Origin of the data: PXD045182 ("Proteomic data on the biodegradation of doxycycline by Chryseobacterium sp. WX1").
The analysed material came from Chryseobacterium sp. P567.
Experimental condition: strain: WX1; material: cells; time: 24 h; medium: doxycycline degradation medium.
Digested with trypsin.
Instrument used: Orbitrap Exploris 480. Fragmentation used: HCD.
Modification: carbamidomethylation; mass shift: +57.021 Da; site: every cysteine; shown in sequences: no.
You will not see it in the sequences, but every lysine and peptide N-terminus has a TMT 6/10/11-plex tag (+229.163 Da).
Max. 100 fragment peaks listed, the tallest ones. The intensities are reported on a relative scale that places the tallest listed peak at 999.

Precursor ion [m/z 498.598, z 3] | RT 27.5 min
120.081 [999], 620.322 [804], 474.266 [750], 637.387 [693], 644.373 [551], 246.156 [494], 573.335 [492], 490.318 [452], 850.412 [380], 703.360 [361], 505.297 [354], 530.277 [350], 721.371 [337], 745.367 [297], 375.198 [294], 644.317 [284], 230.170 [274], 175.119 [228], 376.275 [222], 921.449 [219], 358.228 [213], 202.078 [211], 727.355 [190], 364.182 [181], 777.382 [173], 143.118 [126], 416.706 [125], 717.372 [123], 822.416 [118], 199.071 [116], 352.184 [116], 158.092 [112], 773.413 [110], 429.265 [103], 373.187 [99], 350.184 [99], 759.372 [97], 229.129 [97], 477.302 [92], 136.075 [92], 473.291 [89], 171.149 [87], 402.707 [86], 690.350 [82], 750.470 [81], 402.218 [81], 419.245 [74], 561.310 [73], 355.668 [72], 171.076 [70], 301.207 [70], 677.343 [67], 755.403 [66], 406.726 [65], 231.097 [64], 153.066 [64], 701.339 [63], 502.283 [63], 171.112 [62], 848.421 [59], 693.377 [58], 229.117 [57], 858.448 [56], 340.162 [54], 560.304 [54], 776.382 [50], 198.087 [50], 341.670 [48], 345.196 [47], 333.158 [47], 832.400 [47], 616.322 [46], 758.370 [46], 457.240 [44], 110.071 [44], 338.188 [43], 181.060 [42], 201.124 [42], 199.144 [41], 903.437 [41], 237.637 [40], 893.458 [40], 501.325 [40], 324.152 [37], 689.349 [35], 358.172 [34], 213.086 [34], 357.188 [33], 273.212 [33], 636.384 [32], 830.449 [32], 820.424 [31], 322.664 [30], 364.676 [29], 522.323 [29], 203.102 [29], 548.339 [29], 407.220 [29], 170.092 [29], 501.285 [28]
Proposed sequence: AGFDTEAVVEAR (confident)
Mods: only the fixed ones
Backbone bonds with an ion: 11 of 11
Specificity: one end was not made by the enzyme
Interpreted peaks:
* 120.08 = Imm-F
* 620.32 = b4
* 474.27 = y4
* 644.37 = y6
* 246.16 = y2
* 573.34 = y5
* 850.41 = b6
* 703.36 = b5-H2O
* 505.30 = b3
* 721.37 = b5
* 375.20 = y3
* 230.17 = whole tag
* 175.12 = y1
* 921.45 = b7
* 358.23 = b2
* 143.12 = int. AV-CO
* 822.42 = a6
* 158.09 = y1-NH3
* 773.41 = y7
* 229.13 = y2-NH3
* 477.30 = a3
* 171.15 = int. VV-CO
* 301.21 = b1
* 755.40 = y7-H2O
* 231.10 = int. TE
* 171.11 = int. AV
* 693.38 = a5
* 229.12 = int. VE
* 832.40 = b6-H2O
* 457.24 = y4-NH3
* 201.12 = int. VE-CO
* 199.14 = int. VV
* 903.44 = b7-H2O
* 237.64 = y4 2+
* 893.46 = a7
* 358.17 = y3-NH3
* 213.09 = int. TE-H2O
* 357.19 = y3-H2O
* 273.21 = a1
* 203.10 = int. TE-CO